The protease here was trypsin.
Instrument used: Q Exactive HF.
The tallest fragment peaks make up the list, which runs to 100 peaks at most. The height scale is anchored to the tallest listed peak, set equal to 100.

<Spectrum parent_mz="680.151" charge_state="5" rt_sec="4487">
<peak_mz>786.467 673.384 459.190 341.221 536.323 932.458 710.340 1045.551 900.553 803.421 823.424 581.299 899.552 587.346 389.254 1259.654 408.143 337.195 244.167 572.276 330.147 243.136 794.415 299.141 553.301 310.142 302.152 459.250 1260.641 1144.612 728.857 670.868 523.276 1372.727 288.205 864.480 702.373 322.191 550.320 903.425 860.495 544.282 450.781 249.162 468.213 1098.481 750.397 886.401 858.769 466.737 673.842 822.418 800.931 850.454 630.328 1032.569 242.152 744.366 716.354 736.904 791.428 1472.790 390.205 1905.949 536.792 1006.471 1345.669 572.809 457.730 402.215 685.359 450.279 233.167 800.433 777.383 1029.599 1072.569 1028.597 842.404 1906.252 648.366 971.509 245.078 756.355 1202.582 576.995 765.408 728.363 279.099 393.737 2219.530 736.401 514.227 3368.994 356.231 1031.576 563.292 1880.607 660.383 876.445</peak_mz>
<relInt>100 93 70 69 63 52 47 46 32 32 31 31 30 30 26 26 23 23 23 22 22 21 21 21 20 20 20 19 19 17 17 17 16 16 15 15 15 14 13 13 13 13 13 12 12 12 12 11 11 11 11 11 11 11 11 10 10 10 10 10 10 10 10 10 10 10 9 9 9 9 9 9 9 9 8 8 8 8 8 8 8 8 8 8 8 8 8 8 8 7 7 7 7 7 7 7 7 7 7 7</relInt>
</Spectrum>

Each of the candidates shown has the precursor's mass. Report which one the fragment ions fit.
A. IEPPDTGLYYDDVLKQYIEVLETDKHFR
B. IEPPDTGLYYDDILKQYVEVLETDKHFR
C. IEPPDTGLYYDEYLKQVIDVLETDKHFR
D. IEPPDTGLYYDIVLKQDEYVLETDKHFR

Answer: C (IEPPDTGLYYDEYLKQVIDVLETDKHFR). b and y ions matched to peaks: 18 for A, 18 for B, 22 for C and 17 for D.

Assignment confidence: confident
Explained peaks: 341.221 -> int(QVI); 932.458 -> y7; 710.340 -> b7; 1045.551 -> y8; 803.421 -> y6; 823.424 -> b8; 581.299 -> int(PPDTGL); 587.346 -> y4; 1259.654 -> y10; 408.143 -> int(YDE); 243.136 -> b2; 310.142 -> int(PPD); 459.250 -> y3; 1144.612 -> y9; 523.276 -> y8++; 1372.727 -> y11; 864.480 -> y14++; 702.373 -> y5; 322.191 -> y2; 468.213 -> int(PPDTG); 858.769 -> y20+++; 466.737 -> y7++; 800.931 -> y13++ M+1; 630.328 -> y10++; 736.904 -> y12++ M+1; 791.428 -> y13-H2O++; 572.809 -> y9++; 457.730 -> y7-H2O++; 402.215 -> y6++; 800.433 -> y13++; 736.401 -> y12++; 356.231 -> int(KQV)